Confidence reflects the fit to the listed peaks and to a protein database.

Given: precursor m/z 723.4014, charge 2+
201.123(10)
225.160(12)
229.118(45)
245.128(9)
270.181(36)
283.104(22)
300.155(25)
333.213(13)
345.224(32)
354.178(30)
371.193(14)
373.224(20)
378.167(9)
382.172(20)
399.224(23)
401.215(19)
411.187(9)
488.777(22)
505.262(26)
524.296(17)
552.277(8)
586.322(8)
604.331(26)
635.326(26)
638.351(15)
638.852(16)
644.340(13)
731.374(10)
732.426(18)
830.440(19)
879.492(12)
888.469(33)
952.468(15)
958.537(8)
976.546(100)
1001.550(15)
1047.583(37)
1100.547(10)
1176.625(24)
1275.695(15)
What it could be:
1. AVVEAPFKVGDSVK, near certain
Calculated mass: 1444.7926 Da
Precursor error: -3.0 ppm
Intensity explained: 64%
Bond coverage: 9 of 13
Source protein: Transcription termination/antitermination protein NusG (nusG, Q8KG20)
Organism: Chlorobaculum tepidum
Neutral mass: 1444.788 Da
Stretches of unproven order: A1-V2, G10-D11, S12-K14
Ions assigned: y_9 (976.55); int(VE) (229.12); y_10 (1047.58); b_3 (270.18); y_6 (604.33); y_5 (505.26); int(VEA) (300.16); y_11 (1176.63); b_4 (399.22); y_9 2+ (488.78); int(PFK) (373.22); y_7 (732.43); y_10 2+ (524.30); y_12 2+ 13C (638.85); y_12 2+ (638.35); y_12 (1275.70); int(PFKVGD) (644.34); y_3 (333.21); y_8 (879.49); int(VE-CO) (201.12); int(PF) (245.13); y_6-H2O (586.32); y_9-H2O (958.54)

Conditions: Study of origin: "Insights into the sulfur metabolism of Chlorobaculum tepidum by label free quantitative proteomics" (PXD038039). Organism: Chlorobaculum tepidum TLS. Experimental condition: material: whole cell lysate; time: 40 hours post incubation. Digestion enzyme: trypsin. For these spectra the fragmentation method was HCD.